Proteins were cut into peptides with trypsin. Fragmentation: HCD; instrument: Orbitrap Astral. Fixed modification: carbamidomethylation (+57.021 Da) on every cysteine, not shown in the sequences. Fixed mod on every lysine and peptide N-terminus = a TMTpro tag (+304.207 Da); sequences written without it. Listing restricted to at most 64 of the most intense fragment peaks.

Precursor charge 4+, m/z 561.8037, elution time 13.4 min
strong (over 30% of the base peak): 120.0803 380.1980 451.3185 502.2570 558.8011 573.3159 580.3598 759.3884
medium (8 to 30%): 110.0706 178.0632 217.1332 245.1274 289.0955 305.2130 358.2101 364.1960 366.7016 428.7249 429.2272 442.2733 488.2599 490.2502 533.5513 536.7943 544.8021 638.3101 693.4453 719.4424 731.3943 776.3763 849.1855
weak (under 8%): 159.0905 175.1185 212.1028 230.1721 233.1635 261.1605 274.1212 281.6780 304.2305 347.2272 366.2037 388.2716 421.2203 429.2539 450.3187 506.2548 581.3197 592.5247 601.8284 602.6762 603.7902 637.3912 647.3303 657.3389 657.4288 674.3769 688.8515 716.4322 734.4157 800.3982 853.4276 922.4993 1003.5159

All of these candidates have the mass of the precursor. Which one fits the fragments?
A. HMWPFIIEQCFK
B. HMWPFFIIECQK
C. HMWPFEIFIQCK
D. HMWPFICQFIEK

HMWPFICQFIEK, option D.

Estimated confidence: 99%
Marked peaks: [(110.0706, "imm. H"), (120.0803, "imm. F"), (159.0905, "imm. W"), (217.1332, "int(PF-CO)"), (233.1635, "int(FI-CO)"), (245.1274, "int(PF)"), (261.1605, "int(FI)"), (274.1212, "int(IC)"), (281.6780, "y2-H2O^2"), (289.0955, "int(CQ)"), (305.2130, "whole tag"), (347.2272, "y3^2"), (358.2101, "int(PFI)"), (380.1980, "b3^2"), (428.7249, "b4^2"), (442.2733, "b1"), (451.3185, "y1"), (502.2570, "b5^2"), (558.8011, "b6^2"), (573.3159, "b2"), (580.3598, "y2"), (693.4453, "y3"), (731.3943, "a3"), (734.4157, "y9-H2O^2"), (759.3884, "b3"), (776.3763, "b9^2"), (1003.5159, "b5")]